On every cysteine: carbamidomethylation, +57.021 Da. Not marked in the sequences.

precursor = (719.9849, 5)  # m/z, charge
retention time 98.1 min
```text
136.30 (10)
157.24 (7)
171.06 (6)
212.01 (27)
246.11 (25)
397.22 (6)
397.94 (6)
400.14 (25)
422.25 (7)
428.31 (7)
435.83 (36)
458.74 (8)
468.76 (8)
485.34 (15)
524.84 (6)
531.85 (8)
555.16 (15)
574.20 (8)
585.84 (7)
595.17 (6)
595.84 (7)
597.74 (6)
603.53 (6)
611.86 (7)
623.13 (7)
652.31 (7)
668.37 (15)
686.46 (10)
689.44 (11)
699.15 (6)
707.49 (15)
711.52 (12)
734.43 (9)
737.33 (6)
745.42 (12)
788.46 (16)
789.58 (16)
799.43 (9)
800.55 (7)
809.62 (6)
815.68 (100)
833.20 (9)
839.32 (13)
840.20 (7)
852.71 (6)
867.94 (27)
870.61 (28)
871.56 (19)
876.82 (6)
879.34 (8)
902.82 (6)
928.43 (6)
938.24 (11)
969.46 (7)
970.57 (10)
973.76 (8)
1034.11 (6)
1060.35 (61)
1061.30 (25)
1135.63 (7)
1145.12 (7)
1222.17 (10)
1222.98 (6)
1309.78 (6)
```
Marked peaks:
157.24	y1-H2O
246.11	y2
400.14	b7^2+
435.83	b8^2+
458.74	y8^2+
485.34	b9^2+
555.16	b5-H2O
668.37	b6-H2O
686.46	b6
689.44	y6
707.49	y18^3+
711.52	y12^2+
788.46	y7
799.43	b7
867.94	b16^2+ or y15^2+
870.61	b8
871.56	b8 13C
969.46	b9
1060.35	y18^2+
1222.17	y21^2+
Potential peptides: {"(carb)-HGFTSLLAVIAPNLPCKPNTLMFNKVTINDAR": "very weak, 25%"}
Measured neutral mass: 3594.888 Da

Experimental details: Sample organism: Methylorubrum extorquens PA1. Experimental condition: strain: PA1; material: bacterial cells. Protease for the digest: trypsin. Instrument: Orbitrap Fusion (fragmentation by HCD). Fragment masses are of low resolution, good to about 0.5 m/z.